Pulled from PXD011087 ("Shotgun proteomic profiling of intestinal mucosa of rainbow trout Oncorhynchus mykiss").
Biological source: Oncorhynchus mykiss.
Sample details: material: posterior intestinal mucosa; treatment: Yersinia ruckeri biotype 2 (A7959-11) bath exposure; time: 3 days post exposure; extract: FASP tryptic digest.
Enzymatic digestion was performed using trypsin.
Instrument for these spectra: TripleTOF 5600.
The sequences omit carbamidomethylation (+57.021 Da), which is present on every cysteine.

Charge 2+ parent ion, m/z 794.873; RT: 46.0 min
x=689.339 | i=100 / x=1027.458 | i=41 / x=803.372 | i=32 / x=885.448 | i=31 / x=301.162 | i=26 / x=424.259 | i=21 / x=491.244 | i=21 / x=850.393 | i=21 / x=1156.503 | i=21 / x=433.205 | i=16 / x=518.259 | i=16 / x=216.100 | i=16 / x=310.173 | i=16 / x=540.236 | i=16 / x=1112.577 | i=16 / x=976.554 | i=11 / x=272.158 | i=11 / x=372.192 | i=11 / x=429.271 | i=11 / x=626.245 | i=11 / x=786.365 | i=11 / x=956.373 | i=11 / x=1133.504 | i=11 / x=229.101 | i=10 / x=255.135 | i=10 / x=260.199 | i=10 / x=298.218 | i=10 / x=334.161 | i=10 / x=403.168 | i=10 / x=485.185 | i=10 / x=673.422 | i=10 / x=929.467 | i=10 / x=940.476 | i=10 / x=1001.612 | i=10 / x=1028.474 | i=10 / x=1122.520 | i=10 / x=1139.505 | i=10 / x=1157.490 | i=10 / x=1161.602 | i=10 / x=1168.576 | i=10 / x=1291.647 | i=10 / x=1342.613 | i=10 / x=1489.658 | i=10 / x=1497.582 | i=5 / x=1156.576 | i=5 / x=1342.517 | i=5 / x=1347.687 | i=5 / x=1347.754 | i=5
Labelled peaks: 689.339 -> y6, 1027.458 -> y9, 803.372 -> y7, 491.244 -> y4, 1156.503 -> y10, 786.365 -> b6, 1139.505 -> y10-NH3, 1342.613 -> y11, 1489.658 -> y12
First choice: VFWESHNPTQGMR
Est. probability: 0.99
Other possibilities: -
Elemental formula: C70H101N21O20S | Backbone bonds with an ion: 7 of 12 | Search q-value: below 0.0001 | Precursor neutral mass: 1587.731 Da